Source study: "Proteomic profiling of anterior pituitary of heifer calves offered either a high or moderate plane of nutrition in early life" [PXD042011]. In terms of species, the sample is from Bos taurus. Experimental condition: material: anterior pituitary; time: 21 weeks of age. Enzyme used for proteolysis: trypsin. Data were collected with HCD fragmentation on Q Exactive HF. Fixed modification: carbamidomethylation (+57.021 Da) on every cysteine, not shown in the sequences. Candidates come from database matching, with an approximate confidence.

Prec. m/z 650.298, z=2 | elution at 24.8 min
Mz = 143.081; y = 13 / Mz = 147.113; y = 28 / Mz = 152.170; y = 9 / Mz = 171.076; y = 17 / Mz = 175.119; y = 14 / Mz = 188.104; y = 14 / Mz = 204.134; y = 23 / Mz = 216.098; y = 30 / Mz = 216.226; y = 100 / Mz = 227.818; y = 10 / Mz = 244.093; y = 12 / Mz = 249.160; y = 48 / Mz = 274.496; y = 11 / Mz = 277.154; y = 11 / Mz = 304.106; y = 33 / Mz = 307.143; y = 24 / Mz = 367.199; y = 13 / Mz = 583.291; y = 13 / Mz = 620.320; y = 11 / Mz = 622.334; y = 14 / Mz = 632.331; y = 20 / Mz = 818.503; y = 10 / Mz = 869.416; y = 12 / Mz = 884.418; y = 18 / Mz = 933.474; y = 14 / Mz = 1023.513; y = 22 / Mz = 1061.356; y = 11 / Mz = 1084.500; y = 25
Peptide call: NTAEATEYICK
Confidence: 0.99
Modifications: only the fixed ones
Molecular formula: C54H86N14O21S
Matched intensity: 26%
Bonds covered: 5 of 10
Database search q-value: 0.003
Order not shown by the fragments: N1-T2, A3-E4, A5-E7, Y8-I9
Peak assignments: 216.098 b2, 147.113 y1, 1084.500 y9, 307.143 y2, 884.418 y7, 188.104 a2, 583.291 y4